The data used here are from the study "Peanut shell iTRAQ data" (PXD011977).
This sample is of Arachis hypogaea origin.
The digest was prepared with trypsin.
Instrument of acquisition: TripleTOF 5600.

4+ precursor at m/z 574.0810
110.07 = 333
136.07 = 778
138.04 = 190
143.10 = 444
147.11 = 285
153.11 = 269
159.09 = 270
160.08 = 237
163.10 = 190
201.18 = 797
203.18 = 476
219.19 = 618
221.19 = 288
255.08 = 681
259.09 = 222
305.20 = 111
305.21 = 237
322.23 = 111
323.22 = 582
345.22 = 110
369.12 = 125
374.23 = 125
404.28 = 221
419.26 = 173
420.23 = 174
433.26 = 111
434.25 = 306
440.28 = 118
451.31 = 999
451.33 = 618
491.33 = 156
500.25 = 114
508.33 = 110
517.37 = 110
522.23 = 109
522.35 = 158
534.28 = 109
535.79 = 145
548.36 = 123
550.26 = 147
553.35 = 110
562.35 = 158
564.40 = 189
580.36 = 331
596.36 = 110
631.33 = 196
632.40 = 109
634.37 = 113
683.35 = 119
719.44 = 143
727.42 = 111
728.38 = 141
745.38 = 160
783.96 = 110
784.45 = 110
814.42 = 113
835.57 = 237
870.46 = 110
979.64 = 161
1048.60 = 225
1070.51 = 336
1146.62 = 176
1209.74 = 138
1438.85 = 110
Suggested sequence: [iTRAQ8plex]-EK[iTRAQ8plex]IETVEEFEK[iTRAQ8plex] (0.99)
Calculated mass: 2292.2981 Da
Mass error: -1.4 ppm
Source protein: Heat shock 70 kDa protein 17 (Ahy_A04g021571, A0A445DKT8)
Peak identities: 305.21: tag ion, 434.25: b1+, 451.31: y1+, 534.28: y6-NH3++, 562.35: y2-H2O+, 580.36: y2+, 596.36: b5-H2O++, 727.42: y3+, 783.96: b8++, 979.64: b3+, 1209.74: b5+